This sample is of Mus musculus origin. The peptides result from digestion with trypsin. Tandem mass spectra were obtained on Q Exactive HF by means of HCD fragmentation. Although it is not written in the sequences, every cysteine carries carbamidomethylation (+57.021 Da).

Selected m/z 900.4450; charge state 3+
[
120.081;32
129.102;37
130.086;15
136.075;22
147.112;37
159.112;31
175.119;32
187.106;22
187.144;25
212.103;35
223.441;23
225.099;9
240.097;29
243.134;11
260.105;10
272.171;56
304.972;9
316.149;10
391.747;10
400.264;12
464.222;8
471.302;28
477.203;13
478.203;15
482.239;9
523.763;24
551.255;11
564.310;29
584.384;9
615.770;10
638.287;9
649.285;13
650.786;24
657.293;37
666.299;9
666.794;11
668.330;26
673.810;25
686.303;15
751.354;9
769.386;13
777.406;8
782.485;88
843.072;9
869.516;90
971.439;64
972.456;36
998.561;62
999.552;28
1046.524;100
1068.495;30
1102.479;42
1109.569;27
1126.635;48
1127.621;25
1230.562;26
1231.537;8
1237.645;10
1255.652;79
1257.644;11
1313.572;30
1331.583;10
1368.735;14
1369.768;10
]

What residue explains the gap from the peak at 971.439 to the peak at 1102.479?
The residue matching the gap of 131.040 is methionine (M), residue mass 131.040.

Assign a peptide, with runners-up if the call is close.
SGISHSVTSDMQTIEQESPTLAKPR
Posterior probability: 99%

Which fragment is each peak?
- 159.112: internal-SV-CO
- 175.119: y1
- 187.106: internal-SV
- 225.099: internal-SH
- 243.134: internal-IE
- 260.105: internal-MQ
- 272.171: y2
- 391.747: y7^2
- 400.264: y3
- 464.222: b5-H2O
- 471.302: y4
- 482.239: b5
- 551.255: b6-H2O
- 584.384: y5
- 615.770: b12^2
- 657.293: b13-H2O^2
- 666.299: b13^2
- 668.330: b7
- 769.386: b8
- 782.485: y7
- 869.516: y8
- 971.439: b10
- 998.561: y9
- 1102.479: b11
- 1109.569: y20^2
- 1126.635: y10
- 1237.645: y11-H2O
- 1255.652: y11
- 1313.572: b13-H2O
- 1331.583: b13
- 1368.735: y12